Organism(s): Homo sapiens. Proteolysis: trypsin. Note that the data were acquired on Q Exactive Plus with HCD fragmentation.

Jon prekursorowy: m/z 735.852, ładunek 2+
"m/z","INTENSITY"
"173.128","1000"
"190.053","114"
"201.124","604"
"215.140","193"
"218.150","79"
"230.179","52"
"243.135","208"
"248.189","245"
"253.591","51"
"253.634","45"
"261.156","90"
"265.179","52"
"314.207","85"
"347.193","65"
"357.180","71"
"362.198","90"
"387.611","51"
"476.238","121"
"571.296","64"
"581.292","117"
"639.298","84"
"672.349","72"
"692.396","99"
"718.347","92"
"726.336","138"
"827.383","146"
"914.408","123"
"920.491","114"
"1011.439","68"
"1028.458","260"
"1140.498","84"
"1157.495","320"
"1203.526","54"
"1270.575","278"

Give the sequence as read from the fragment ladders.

Since the precursor at m/z 735.852 has charge 2+, its neutral mass is 1469.689 Da.

y series read C-terminus first; origin at water plus a proton (19.018):
y2 218.150: +199.132 = a mass that would fit A + K
y3 347.193: +129.043 = E
y4 476.238: +129.045 = E
y5 639.298: +163.060 = Y
y6 726.336: +87.038 = S
y7 827.383: +101.047 = T
y8 914.408: +87.025 = S
y9 1028.458: +114.050 = N
y10 1157.495: +129.037 = E
y11 1270.575: +113.080 = L/I
Remainder from the last y ion to MH+: 200.12 = a mass that would fit L/I + S, or T + V

We read the b series from the N-terminus, starting from a proton (1.007):
b2 201.124: +200.117 = a mass that would fit L/I + S, or T + V
b3 314.207: +113.083 = L/I

From these steps alone: <gap 200.117>LENSTSYEE<gap 199.132>. Each L may be isoleucine.

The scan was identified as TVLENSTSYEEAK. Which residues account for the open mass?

The gap of 200.117 is TV, calculated 200.116.
The gap of 199.132 is AK, calculated 199.132.
Its calculated mass is 1469.689 Da, and the precursor gives 1469.689.

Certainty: secure
Peak annotations: 173.128 a2, 201.124 b2, 215.140 int(LE-CO), 218.150 y2, 243.135 int(LE), 314.207 b3, 347.193 y3, 357.180 int(LEN), 476.238 y4, 639.298 y5, 726.336 y6, 827.383 y7, 914.408 y8, 1011.439 y9-NH3, 1028.458 y9, 1157.495 y10, 1270.575 y11